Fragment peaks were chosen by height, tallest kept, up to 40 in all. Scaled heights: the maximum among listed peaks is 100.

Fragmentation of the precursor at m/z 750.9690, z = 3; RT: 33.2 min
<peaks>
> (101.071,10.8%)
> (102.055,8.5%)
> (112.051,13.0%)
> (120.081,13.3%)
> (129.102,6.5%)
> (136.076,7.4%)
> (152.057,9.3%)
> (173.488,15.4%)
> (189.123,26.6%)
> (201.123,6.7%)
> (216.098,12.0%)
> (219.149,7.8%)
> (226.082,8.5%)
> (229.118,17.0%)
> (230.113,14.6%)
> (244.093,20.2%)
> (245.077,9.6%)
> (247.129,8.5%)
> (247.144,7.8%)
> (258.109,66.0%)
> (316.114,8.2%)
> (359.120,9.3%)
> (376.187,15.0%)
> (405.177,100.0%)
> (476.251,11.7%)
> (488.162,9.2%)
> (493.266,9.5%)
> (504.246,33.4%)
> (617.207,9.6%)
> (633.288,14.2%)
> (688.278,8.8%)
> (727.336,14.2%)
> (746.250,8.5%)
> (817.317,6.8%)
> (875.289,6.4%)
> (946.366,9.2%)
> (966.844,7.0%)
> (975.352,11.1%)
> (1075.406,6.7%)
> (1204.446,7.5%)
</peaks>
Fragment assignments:
189.123	y2 +LG
244.093	b2 +NE
359.120	b3 +D
488.162	b4 +E
617.207	b5 +E
746.250	b6 +E
875.289	b7 +E
975.352	b16++
226.082	b2-H2O
966.844	b16-NH3++
216.098	a2
316.114	DEA internal
102.055	Imm-E
Candidate sequences:
1. NEDEEEEEEEKDEAEDLLG	90%
Calculated mass: 2249.8819 Da
Precursor mass error: +1.4 ppm
Source protein: FACT complex subunit SPT16 (SUPT16H, Q9Y5B9)
Residues: 434-452
Species: Homo sapiens
Observed mass: 2249.885 Da
Residues the ladder does not order: N1-E2, E8-D16, L18-G19

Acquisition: Derived from Homo sapiens. The study maps GalNAc-type O-glycosylation and glycosaminoglycan (GAG) attachment sites on neuronal proteins. These runs analyse GAG-glycopeptides from the secretome of wild-type SH-SY5Y neuroblastoma cells, used to identify GAG attachment sites, for example on Chromogranin A. Sample conditions: strain: SH-SY5Y; material: conditioned culture medium (secretome); genotype: wild type; medium: serum-free RPMI. Cleavage enzyme: trypsin. Fragment spectra were generated by HCD and measured on Orbitrap Fusion.